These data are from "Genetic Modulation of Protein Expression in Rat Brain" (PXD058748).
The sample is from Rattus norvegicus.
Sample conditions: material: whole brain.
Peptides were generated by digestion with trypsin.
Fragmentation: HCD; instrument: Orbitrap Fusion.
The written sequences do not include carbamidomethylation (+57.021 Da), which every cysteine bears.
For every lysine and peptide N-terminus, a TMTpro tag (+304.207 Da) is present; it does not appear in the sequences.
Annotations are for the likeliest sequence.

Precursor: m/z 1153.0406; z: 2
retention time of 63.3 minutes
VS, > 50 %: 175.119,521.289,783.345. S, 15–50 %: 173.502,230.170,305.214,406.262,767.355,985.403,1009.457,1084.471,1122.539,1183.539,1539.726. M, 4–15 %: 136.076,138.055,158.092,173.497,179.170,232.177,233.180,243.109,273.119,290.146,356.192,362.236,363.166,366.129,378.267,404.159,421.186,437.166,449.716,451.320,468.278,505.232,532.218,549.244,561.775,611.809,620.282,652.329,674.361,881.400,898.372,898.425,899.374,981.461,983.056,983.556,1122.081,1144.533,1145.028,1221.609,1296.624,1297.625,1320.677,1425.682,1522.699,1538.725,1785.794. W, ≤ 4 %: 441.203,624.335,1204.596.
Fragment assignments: 175.119 = y(1) | 290.146 = y(2) | 421.186 = y(3) | 549.244 = y(4) | 620.282 = y(5) | 783.345 = y(6) | 898.372 = y(7) | 985.403 = y(8) | 1084.471 = y(9) | 1183.539 = y(10) | 1296.624 = y(11) | 1538.725 = y(13) | 406.262 = b(1) | 521.289 = b(2) | 652.329 = b(3) | 767.355 = b(4) | 881.400 = b(5) | 1009.457 = b(6) | 1122.539 = b(7) | 1221.609 = b(8) | 1320.677 = b(9) | 158.092 = y(1)-NH3 | 273.119 = y(2)-NH3 | 404.159 = y(3)-NH3 | 532.218 = y(4)-NH3 | 378.267 = a(1) | 624.335 = a(3) | 981.461 = a(6) | 1144.533 = parent-NH3^2 | 243.109 = internal-NQ | 356.192 = internal-NQI | 363.166 = internal-YAQ | 366.129 = internal-SDY | 437.166 = internal-SDYA | 136.076 = imm. Y | 305.214 = intact tag | 1145.028 = parent-NH3^2 13C | 1539.726 = y(13) 13C
What it could be: {"TDMDNQIVVSDYAQMDR": "99%"}
Mods: only the fixed ones | Matched intensity: 76% | Backbone bonds with an ion: 16 of 16 | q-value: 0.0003 | Protein's organism: Rattus norvegicus | Measured neutral mass: 2304.067 Da